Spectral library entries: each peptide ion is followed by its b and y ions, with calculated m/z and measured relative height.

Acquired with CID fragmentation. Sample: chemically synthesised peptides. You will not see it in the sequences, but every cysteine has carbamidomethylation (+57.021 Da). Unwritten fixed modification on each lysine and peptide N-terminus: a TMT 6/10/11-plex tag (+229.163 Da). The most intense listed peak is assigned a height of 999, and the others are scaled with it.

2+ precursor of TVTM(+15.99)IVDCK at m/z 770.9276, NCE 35
[331.22, 80] = b1
[376.28, 100] = y1
[430.29, 140] = b2
[505.76, 10] = y6++
[531.33, 110] = b3
[536.31, 999] = y2
[651.33, 180] = y3
[678.37, 60] = b4
[750.40, 180] = y4
[791.45, 70] = b5
[863.49, 90] = y5
[890.52, 100] = b6
[1005.55, 539] = b7
[1010.52, 40] = y6
[1111.57, 100] = y7
[1165.58, 30] = b8
[1210.64, 70] = y8

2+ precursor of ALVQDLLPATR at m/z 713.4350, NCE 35
[301.21, 200] = b1
[414.29, 270] = b2
[444.26, 220] = y4
[513.36, 230] = b3
[557.34, 70] = y5
[641.42, 120] = b4
[670.42, 999] = y6
[756.45, 969] = b5
[785.45, 120] = y7
[869.53, 310] = b6
[913.51, 240] = y8
[982.61, 430] = b7
[1012.58, 230] = y9
[1125.66, 180] = y10
[1150.70, 20] = b9
[1251.75, 30] = b10

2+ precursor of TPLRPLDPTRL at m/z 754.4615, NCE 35
[331.22, 10] = b1
[486.30, 779] = y4
[511.81, 40] = b7++
[688.91, 80] = b10++
[697.46, 160] = b4
[811.47, 20] = y7
[1022.62, 999] = b7

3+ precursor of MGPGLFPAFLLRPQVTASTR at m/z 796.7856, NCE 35
[361.21, 130] = b1
[363.20, 10] = y3
[418.23, 110] = b2
[430.24, 10] = y8++
[434.24, 10] = y4
[508.29, 10] = y9++
[535.28, 30] = y5
[572.31, 60] = b4
[621.37, 20] = y11++
[634.35, 30] = y6
[685.39, 240] = b5
[694.90, 10] = y12++
[730.42, 160] = y13++
[762.41, 20] = y7
[765.45, 260] = b12++
[778.95, 210] = y14++
[832.46, 330] = b6
[852.48, 140] = y15++
[859.46, 420] = y8
[878.00, 40] = b14++
[909.03, 50] = y16++
[927.54, 60] = b15++
[937.54, 60] = y17++
[978.06, 90] = b16++
[986.06, 500] = y18++
[1000.55, 130] = b8
[1013.58, 150] = b17++
[1014.57, 999] = y19++
[1015.56, 180] = y9
[1057.10, 140] = b18++
[1107.62, 130] = b19++
[1147.62, 70] = b9
[1260.70, 30] = b10
[1373.79, 20] = b11

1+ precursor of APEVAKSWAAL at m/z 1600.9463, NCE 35
[527.30, 70] = b3
[626.37, 70] = b4
[697.41, 90] = b5
[904.55, 100] = y6
[975.58, 90] = y7
[1054.67, 509] = b6
[1074.65, 120] = y8
[1141.70, 350] = b7
[1203.69, 10] = y9
[1300.75, 909] = y10
[1327.78, 450] = b8
[1398.81, 959] = b9
[1469.85, 999] = b10

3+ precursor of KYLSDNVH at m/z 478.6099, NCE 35
[156.08, 130] = y1
[255.15, 10] = y2
[369.19, 20] = y3
[432.29, 30] = b3++
[533.32, 220] = b5++
[590.34, 639] = b6++
[639.88, 999] = b7++

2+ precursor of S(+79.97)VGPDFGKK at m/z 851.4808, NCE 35
[376.28, 60] = y1
[397.17, 60] = b1
[469.32, 100] = y4++
[496.24, 10] = b2
[553.26, 80] = b3
[575.36, 30] = y6++
[603.87, 20] = y7++
[653.40, 130] = y8++
[663.85, 20] = b8++
[733.53, 40] = y2
[765.34, 559] = b5
[790.56, 80] = y3
[912.41, 50] = b6
[937.62, 999] = y4
[969.43, 20] = b7
[1052.65, 10] = y5
[1149.70, 100] = y6
[1206.72, 200] = y7
[1305.79, 140] = y8
[1326.69, 30] = b8